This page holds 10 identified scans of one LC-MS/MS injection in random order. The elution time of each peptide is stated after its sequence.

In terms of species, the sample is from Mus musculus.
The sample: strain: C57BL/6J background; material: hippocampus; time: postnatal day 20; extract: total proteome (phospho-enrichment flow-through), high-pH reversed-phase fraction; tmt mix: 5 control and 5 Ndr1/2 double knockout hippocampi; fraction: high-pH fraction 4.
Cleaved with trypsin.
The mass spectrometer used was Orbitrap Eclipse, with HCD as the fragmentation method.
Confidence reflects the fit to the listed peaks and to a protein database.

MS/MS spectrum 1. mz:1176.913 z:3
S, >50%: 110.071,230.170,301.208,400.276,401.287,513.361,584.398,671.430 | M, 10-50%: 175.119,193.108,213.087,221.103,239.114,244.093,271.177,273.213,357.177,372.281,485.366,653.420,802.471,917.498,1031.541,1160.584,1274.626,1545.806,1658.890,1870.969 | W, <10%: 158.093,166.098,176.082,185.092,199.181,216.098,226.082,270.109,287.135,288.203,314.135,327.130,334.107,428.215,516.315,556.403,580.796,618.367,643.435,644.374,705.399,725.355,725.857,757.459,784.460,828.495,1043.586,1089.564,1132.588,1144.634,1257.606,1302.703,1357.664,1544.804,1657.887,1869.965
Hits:
  [TMT6plex]-AVLASMDNENM[Oxidation]HTPDIGGQGTTSQAIQDIIR (high, 99%)
Fragment ions:
m/z 175.12: y1
m/z 288.20: y2
m/z 401.29: y3
m/z 516.32: y4
m/z 644.37: y5
m/z 757.46: y6
m/z 828.50: y7
m/z 1043.59: y9
m/z 1144.63: y10
m/z 1302.70: y12
m/z 1544.80: y15
m/z 1657.89: y16
m/z 1869.97: y18
m/z 301.21: b1
m/z 400.28: b2
m/z 513.36: b3
m/z 584.40: b4
m/z 671.43: b5
m/z 802.47: b6
m/z 917.50: b7
m/z 1031.54: b8
m/z 1160.58: b9
m/z 1274.63: b10
m/z 158.09: y1-NH3
m/z 271.18: y2-NH3
m/z 653.42: b5-H2O
m/z 784.46: b6-H2O
m/z 1257.61: b10-NH3
m/z 1357.66: b11-CH4SO
m/z 273.21: a1
m/z 372.28: a2
m/z 485.37: a3
m/z 556.40: a4
m/z 643.44: a5
m/z 1132.59: a9
m/z 185.09: int(PD-CO)
m/z 213.09: int(PD)
m/z 216.10: int(SQ)
m/z 221.10: int(HT-H2O)
m/z 226.08: int(NE-H2O)
m/z 239.11: int(HT)
m/z 244.09: int(NE)
m/z 287.14: int(QGT)
m/z 314.14: int(TPD)
m/z 334.11: int(SMD)
m/z 357.18: int(IQD)
m/z 428.22: int(AIQD)
m/z 110.07: imm H
m/z 230.17: whole tag
m/z 1545.81: y15 iso1
m/z 1658.89: y16 iso1
m/z 1870.97: y18 iso1
Recorded at 115.8 min

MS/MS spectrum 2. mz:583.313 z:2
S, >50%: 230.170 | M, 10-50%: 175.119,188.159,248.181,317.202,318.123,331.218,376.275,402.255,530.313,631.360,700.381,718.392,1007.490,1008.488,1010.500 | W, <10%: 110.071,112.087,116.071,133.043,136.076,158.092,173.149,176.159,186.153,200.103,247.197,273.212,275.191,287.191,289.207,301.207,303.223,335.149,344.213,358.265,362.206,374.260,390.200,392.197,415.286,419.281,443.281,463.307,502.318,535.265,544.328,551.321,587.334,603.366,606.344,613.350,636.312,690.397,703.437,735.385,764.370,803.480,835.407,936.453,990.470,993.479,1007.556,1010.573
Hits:
  [TMT6plex]-TAQTSIC[Carbamidomethyl]R (high, 99%)
Fragment ions:
m/z 175.12: y1
m/z 335.15: y2
m/z 535.27: y4
m/z 636.31: y5
m/z 764.37: y6
m/z 835.41: y7
m/z 331.22: b1
m/z 402.26: b2
m/z 530.31: b3
m/z 631.36: b4
m/z 718.39: b5
m/z 158.09: y1-NH3
m/z 318.12: y2-NH3
m/z 613.35: b4-H2O
m/z 700.38: b5-H2O
m/z 303.22: a1
m/z 374.26: a2
m/z 502.32: a3
m/z 603.37: a4
m/z 690.40: a5
m/z 112.09: imm R-NH3
m/z 133.04: imm C(cam)
m/z 230.17: whole tag
Recorded at 28.6 min

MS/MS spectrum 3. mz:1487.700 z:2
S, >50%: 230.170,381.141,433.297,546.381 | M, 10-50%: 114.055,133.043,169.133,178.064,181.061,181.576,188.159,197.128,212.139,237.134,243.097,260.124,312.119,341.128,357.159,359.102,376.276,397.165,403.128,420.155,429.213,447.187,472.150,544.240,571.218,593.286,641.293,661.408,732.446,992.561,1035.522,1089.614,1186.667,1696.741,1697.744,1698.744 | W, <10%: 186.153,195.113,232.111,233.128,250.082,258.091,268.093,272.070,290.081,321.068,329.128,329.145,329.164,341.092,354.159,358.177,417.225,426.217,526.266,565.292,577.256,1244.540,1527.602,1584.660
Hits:
  [Acetyl]-AEC[Carbamidomethyl]C[Carbamidomethyl]VPVC[Carbamidomethyl]PRPM[Oxidation]C[Carbamidomethyl]IPPPYADLGK[TMT6plex] (high, 99%)
Fragment ions:
m/z 376.28: y1
m/z 433.30: y2
m/z 546.38: y3
m/z 661.41: y4
m/z 732.45: y5
m/z 992.56: y7
m/z 1089.61: y8
m/z 1186.67: y9
m/z 114.06: b1
m/z 243.10: b2
m/z 403.13: b3
m/z 357.16: int(C[Carbamidomethyl]VP)
m/z 358.18: int(PPY)
m/z 429.21: int(PPYA)
m/z 447.19: int(PYAD)
m/z 526.27: int(PPPYA)
m/z 544.24: int(PPYAD)
m/z 641.29: int(PPPYAD)
m/z 133.04: imm C(cam)
m/z 230.17: whole tag
Recorded at 108.4 min

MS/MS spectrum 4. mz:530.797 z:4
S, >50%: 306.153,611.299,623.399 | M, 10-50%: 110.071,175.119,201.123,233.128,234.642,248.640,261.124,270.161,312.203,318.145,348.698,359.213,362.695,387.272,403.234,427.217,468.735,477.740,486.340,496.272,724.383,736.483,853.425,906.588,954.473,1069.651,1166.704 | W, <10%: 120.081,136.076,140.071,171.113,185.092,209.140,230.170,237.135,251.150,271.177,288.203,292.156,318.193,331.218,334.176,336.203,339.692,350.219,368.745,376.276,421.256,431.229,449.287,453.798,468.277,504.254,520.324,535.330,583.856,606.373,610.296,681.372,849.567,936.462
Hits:
  [TMT6plex]-EHDIETPYGLLHVVIR (high, 99%)
Fragment ions:
m/z 175.12: y1
m/z 288.20: y2
m/z 387.27: y3
m/z 486.34: y4
m/z 623.40: y5
m/z 312.20: y5++
m/z 736.48: y6
m/z 368.75: y6++
m/z 849.57: y7
m/z 906.59: y8
m/z 453.80: y8++
m/z 1069.65: y9
m/z 535.33: y9++
m/z 1166.70: y10
m/z 583.86: y10++
m/z 359.21: b1
m/z 496.27: b2
m/z 248.64: b2++
m/z 611.30: b3
m/z 306.15: b3++
m/z 724.38: b4
m/z 362.70: b4++
m/z 853.43: b5
m/z 427.22: b5++
m/z 954.47: b6
m/z 477.74: b6++
m/z 271.18: y2-NH3
m/z 606.37: y5-NH3
m/z 936.46: b6-H2O
m/z 468.74: b6-H2O++
m/z 331.22: a1
m/z 468.28: a2
m/z 171.11: int(GL)
m/z 209.14: int(HV-CO)
m/z 233.13: int(PY-CO)
m/z 237.14: int(HV)
m/z 251.15: int(LH)
m/z 261.12: int(PY)
m/z 318.15: int(PYG)
m/z 334.18: int(YGL)
m/z 336.20: int(HVV)
m/z 350.22: int(LHV)
m/z 421.26: int(GLLH)
m/z 431.23: int(PYGL)
m/z 449.29: int(LHVV)
m/z 681.37: int(PYGLLH)
m/z 110.07: imm H
m/z 136.08: imm Y
m/z 230.17: whole tag
Recorded at 106.3 min

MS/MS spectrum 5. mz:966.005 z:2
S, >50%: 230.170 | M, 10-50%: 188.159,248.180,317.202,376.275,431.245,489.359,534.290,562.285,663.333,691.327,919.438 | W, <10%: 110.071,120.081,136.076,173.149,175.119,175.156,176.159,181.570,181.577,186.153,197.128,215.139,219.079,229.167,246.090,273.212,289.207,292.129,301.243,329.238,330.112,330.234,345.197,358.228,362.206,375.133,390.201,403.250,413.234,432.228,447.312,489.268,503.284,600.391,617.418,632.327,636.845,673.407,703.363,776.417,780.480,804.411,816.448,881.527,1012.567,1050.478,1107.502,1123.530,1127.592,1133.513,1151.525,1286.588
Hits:
  [TMT6plex]-SNMEIDMTYQLK[TMT6plex] (high, 99%)
Fragment ions:
m/z 376.28: y1
m/z 489.36: y2
m/z 617.42: y3
m/z 780.48: y4
m/z 881.53: y5
m/z 1012.57: y6
m/z 1127.59: y7
m/z 317.20: b1
m/z 431.25: b2
m/z 562.29: b3
m/z 691.33: b4
m/z 804.41: b5
m/z 919.44: b6
m/z 1050.48: b7
m/z 1151.53: b8
m/z 600.39: y3-NH3
m/z 413.23: b2-H2O
m/z 1133.51: b8-H2O
m/z 289.21: a1
m/z 403.25: a2
m/z 534.29: a3
m/z 663.33: a4
m/z 776.42: a5
m/z 1123.53: a8
m/z 246.09: int(NM)
m/z 292.13: int(YQ)
m/z 375.13: int(NME)
m/z 136.08: imm Y
m/z 230.17: whole tag
Recorded at 104.9 min

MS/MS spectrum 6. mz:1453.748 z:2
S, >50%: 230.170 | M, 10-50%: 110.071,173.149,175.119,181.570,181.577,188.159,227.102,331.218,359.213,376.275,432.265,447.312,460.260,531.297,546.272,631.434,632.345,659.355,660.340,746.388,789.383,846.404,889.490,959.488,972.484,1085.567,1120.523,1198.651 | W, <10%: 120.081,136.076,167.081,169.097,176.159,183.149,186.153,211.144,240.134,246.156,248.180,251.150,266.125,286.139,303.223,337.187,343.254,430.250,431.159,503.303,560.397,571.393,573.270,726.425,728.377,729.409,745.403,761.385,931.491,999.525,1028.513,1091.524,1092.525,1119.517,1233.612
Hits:
  [TMT6plex]-TEAEEGLC[Carbamidomethyl]LSQPSMDGILDAIAK[TMT6plex] (high, 99%)
Fragment ions:
m/z 376.28: y1
m/z 447.31: y2
m/z 560.40: y3
m/z 631.43: y4
m/z 331.22: b1
m/z 460.26: b2
m/z 531.30: b3
m/z 660.34: b4
m/z 789.38: b5
m/z 846.40: b6
m/z 959.49: b7
m/z 1119.52: b8
m/z 303.22: a1
m/z 432.27: a2
m/z 503.30: a3
m/z 632.35: a4
m/z 761.39: a5
m/z 931.49: a7
m/z 1091.52: a8
m/z 286.14: int(DGI)
m/z 431.16: int(PSMD)
m/z 230.17: whole tag
m/z 1092.53: a8 iso1
Recorded at 156.5 min

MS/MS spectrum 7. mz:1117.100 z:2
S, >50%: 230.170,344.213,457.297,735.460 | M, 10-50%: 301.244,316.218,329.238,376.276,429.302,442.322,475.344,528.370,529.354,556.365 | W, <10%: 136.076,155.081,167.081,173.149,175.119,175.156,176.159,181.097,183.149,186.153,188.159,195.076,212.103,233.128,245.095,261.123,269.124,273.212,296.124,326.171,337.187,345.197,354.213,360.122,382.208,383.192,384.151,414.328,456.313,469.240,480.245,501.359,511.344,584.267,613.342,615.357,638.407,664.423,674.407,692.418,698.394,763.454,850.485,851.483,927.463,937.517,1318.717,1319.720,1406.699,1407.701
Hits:
  [TMT6plex]-NLVPM[Oxidation]DPNGLSDPYVK[TMT6plex] (high, 99%)
Fragment ions:
m/z 376.28: y1
m/z 475.34: y2
m/z 638.41: y3
m/z 735.46: y4
m/z 850.49: y5
m/z 937.52: y6
m/z 1318.72: y10
m/z 344.21: b1
m/z 457.30: b2
m/z 556.37: b3
m/z 851.48: b6-CH4SO
m/z 1319.72: b11-CH4SO
m/z 316.22: a1
m/z 429.30: a2
m/z 528.37: a3
m/z 212.10: int(PN)
m/z 233.13: int(PY-CO)
m/z 245.10: int(PM[Oxidation])
m/z 261.12: int(PY)
m/z 269.12: int(PNG)
m/z 360.12: int(PM[Oxidation]D)
m/z 382.21: int(PNGL)
m/z 384.15: int(DPNG)
m/z 469.24: int(PNGLS)
m/z 584.27: int(PNGLSD)
m/z 136.08: imm Y
m/z 230.17: whole tag
Probably mixed in: [TMT6plex]-VLSYAPGPLDNDM[Oxidation]QQLAR (2+, m/z 1117.08): y1 175.12, b2 442.32, b3 529.35, y5 615.36, b4 692.42, b5 763.45
Recorded at 101.3 min

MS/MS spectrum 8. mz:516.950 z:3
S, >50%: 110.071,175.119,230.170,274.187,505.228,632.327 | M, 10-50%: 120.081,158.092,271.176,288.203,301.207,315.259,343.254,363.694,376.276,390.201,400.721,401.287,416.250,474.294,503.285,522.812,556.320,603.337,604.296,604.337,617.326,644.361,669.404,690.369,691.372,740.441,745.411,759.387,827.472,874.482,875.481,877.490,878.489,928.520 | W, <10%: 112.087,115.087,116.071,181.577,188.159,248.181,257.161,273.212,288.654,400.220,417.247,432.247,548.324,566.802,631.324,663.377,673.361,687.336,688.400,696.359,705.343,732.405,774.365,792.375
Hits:
  [TMT6plex]-C[Carbamidomethyl]DVTSALREIR (high, 99%)
Fragment ions:
m/z 175.12: y1
m/z 288.20: y2
m/z 417.25: y3
m/z 522.81: y9++
m/z 390.20: b1
m/z 505.23: b2
m/z 604.30: b3
m/z 705.34: b4
m/z 792.38: b5
m/z 566.80: b8++
m/z 631.32: b9++
m/z 158.09: y1-NH3
m/z 271.18: y2-NH3
m/z 400.22: y3-NH3
m/z 556.32: y4-NH3
m/z 669.40: y5-NH3
m/z 740.44: y6-NH3
m/z 827.47: y7-NH3
m/z 928.52: y8-NH3
m/z 687.34: b4-H2O
m/z 774.37: b5-H2O
m/z 112.09: imm R-NH3
m/z 230.17: whole tag
Probably mixed in: [TMT6plex]-AMAEILR (2+, m/z 516.81): y3 401.29, b2 432.25, b3 503.29, b4 632.33, y6 732.41, b5 745.41
Recorded at 73.6 min

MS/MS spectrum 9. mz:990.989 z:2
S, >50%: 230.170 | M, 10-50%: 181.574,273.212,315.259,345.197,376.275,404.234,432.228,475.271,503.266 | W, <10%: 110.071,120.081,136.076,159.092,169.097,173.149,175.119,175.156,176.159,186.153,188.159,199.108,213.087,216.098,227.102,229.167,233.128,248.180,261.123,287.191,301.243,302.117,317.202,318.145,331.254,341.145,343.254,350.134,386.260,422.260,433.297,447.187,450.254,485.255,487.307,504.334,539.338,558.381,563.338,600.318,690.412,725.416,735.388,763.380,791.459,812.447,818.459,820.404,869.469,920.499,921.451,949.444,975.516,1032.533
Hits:
  [TMT6plex]-DSAPYGEYGSWYK[TMT6plex] (high, 99%)
Fragment ions:
m/z 376.28: y1
m/z 539.34: y2
m/z 725.42: y3
m/z 812.45: y4
m/z 869.47: y5
m/z 1032.53: y6
m/z 345.20: b1
m/z 432.23: b2
m/z 503.27: b3
m/z 600.32: b4
m/z 763.38: b5
m/z 820.40: b6
m/z 949.44: b7
m/z 485.26: b3-H2O
m/z 317.20: a1
m/z 404.23: a2
m/z 475.27: a3
m/z 735.39: a5
m/z 921.45: a7
m/z 318.15: int(PYG)
m/z 350.13: int(YGE)
m/z 447.19: int(PYGE)
m/z 136.08: imm Y
m/z 159.09: imm W
m/z 230.17: whole tag
Recorded at 93.9 min

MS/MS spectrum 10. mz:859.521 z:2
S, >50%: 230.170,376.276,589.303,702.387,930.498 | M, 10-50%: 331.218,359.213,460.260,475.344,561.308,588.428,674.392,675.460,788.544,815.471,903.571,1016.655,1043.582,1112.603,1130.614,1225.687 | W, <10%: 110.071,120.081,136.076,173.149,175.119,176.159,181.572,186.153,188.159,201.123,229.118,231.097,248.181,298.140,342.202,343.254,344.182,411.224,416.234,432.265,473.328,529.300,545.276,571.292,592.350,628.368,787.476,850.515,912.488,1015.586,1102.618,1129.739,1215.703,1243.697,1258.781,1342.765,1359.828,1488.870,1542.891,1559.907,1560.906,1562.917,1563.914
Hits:
  [TMT6plex]-ETELLDLSLVK[TMT6plex] (high, 99%)
Fragment ions:
m/z 376.28: y1
m/z 475.34: y2
m/z 588.43: y3
m/z 675.46: y4
m/z 788.54: y5
m/z 903.57: y6
m/z 1016.66: y7
m/z 1129.74: y8
m/z 1258.78: y9
m/z 1359.83: y10
m/z 359.21: b1
m/z 460.26: b2
m/z 589.30: b3
m/z 702.39: b4
m/z 815.47: b5
m/z 930.50: b6
m/z 1043.58: b7
m/z 1130.61: b8
m/z 1243.70: b9
m/z 1342.77: b10
m/z 571.29: b3-H2O
m/z 912.49: b6-H2O
m/z 1112.60: b8-H2O
m/z 1225.69: b9-H2O
m/z 331.22: a1
m/z 432.27: a2
m/z 561.31: a3
m/z 674.39: a4
m/z 787.48: a5
m/z 1015.59: a7
m/z 1102.62: a8
m/z 1215.70: a9
m/z 850.52: p-H2O++
m/z 201.12: int(LS)
m/z 229.12: int(LD)
m/z 231.10: int(TE)
m/z 342.20: int(LLD)
m/z 344.18: int(TEL)
m/z 230.17: whole tag
Recorded at 132.1 min